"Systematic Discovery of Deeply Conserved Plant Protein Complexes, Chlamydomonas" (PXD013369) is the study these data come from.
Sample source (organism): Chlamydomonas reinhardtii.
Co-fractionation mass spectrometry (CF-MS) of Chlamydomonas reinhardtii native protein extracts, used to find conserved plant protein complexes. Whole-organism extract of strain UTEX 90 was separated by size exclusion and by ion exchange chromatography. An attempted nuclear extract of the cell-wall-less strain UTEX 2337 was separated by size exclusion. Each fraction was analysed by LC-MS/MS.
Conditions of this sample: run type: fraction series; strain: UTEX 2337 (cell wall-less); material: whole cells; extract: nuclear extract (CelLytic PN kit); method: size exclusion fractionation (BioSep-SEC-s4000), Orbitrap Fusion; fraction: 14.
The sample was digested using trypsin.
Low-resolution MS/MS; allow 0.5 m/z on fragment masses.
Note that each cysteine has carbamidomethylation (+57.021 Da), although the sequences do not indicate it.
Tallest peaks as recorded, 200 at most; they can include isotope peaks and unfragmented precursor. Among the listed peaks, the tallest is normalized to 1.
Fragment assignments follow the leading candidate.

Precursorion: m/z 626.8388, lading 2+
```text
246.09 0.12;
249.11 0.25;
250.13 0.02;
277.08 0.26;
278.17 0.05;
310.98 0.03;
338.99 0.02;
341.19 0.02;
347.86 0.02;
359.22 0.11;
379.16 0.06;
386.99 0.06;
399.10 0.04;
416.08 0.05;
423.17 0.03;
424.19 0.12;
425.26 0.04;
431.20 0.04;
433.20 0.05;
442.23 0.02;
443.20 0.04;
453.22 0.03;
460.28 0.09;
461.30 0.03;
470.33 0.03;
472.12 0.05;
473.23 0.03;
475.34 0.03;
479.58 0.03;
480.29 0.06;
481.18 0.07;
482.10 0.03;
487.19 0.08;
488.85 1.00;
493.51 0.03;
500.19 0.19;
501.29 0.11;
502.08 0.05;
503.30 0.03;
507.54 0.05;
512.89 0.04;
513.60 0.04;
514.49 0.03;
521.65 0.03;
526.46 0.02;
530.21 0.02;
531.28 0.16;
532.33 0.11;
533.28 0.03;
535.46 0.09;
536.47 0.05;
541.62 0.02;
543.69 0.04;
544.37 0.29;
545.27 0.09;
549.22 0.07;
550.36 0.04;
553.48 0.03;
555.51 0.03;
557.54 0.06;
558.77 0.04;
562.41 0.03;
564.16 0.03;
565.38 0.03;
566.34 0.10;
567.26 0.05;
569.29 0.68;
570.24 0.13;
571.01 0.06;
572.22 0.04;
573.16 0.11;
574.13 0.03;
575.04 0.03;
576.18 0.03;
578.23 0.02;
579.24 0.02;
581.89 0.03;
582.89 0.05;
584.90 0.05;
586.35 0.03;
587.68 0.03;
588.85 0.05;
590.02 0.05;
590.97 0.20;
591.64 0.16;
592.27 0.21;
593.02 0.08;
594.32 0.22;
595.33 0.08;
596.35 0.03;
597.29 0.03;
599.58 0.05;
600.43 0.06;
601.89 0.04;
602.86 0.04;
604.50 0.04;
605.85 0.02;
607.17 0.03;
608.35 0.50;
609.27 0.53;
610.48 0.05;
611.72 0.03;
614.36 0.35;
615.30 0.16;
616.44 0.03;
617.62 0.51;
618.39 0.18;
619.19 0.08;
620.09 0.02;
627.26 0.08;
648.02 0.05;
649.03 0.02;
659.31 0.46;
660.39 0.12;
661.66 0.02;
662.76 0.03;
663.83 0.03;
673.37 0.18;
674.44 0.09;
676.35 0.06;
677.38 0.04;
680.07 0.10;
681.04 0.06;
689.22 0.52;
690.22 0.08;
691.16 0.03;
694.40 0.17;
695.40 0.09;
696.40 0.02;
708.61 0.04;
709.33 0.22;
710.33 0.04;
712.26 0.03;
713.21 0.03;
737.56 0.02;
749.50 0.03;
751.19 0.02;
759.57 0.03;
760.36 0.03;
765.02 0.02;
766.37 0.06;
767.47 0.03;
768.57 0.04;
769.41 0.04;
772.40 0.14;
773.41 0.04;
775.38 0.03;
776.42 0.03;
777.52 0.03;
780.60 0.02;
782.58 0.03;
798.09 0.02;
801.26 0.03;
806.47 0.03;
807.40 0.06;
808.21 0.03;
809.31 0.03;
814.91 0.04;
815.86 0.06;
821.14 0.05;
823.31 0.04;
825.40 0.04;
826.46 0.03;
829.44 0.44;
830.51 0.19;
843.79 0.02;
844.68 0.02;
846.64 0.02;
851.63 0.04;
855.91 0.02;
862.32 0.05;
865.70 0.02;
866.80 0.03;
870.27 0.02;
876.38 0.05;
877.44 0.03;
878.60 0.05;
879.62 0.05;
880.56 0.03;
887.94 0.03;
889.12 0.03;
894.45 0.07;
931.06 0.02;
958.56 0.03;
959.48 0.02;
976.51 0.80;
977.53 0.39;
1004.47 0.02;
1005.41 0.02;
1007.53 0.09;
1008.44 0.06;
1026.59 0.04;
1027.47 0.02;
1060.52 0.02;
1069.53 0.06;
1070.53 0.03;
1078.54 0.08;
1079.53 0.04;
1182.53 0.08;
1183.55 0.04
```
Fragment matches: 246.09 (y2) | 249.11 (a2) | 277.08 (b2) | 359.22 (y3) | 424.19 (b3) | 425.26 (b3 isotope) | 453.22 (a4) | 487.19 (y4) | 488.85 (y9²⁺) | 544.37 (y5) | 545.27 (y5 isotope) | 566.34 (a5) | 594.32 (b5) | 595.33 (b5 isotope) | 617.62 (prec-H2O²⁺) | 659.31 (y6) | 660.39 (y6 isotope) | 709.33 (b6) | 710.33 (b6 isotope) | 766.37 (b7) | 767.47 (b7 isotope) | 772.40 (y7) | 773.41 (y7 isotope) | 829.44 (y8) | 830.51 (y8 isotope) | 876.38 (b8-H2O) | 894.45 (b8) | 976.51 (y9) | 977.53 (y9 isotope) | 1007.53 (b9) | 1008.44 (b9 isotope) | 1060.52 (b10-H2O) | 1078.54 (b10) | 1079.53 (b10 isotope)
Assignment: LYFGLDGQLAR [almost certain]
Modified residues: none
Chemical formula: C58H89N15O16
Explained intensity: 39%
Backbone bonds with an ion: 9 of 10
Taxon: Chlamydomonas reinhardtii
Order not shown by the fragments: L1-Y2